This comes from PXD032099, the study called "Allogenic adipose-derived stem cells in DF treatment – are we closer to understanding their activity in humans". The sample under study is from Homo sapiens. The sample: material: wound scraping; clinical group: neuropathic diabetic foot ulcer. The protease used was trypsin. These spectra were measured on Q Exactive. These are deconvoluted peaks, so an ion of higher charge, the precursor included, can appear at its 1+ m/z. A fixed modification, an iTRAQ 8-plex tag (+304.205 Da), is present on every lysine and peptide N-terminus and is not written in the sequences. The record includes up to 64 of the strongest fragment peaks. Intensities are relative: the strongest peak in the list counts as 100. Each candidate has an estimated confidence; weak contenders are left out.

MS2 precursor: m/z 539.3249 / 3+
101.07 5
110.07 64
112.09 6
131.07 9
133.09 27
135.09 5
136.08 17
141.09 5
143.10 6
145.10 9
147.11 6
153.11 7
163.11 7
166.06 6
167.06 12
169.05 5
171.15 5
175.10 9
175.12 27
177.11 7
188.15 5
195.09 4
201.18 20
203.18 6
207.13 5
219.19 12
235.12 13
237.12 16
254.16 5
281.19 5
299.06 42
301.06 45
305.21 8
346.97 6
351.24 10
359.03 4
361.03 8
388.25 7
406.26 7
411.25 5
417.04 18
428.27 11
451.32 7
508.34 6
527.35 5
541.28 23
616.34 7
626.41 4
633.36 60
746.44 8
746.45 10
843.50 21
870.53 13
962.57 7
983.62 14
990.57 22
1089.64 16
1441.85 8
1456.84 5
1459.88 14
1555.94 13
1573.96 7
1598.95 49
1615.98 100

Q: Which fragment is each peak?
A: 175.12 -> y1; 428.27 -> y3; 527.35 -> y4; 626.41 -> y5; 870.53 -> y7; 983.62 -> y8; 633.36 -> b3; 746.45 -> b4; 843.50 -> b5; 990.57 -> b6; 1089.64 -> b7; 1441.85 -> b10; 411.25 -> y3-NH3; 616.34 -> b3-NH3; 962.57 -> a6; 1615.98 -> p; 112.09 -> R-NH3 immonium; 305.21 -> whole tag

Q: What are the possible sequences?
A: RGDLPFVVPRR, firm, 99%

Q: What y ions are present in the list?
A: y1, y3, y4, y5, y7 and y8.

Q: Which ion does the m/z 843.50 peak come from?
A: You are looking at b5 at m/z 843.50, which corresponds to the first 5 residues (RGDLP), charge 1+.

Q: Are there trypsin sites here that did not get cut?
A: The enzyme failed to cut after R1 and R10, giving a count of 2.

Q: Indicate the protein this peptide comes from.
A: Myosin-9 (MYH9, P35579), residues 1923 to 1933.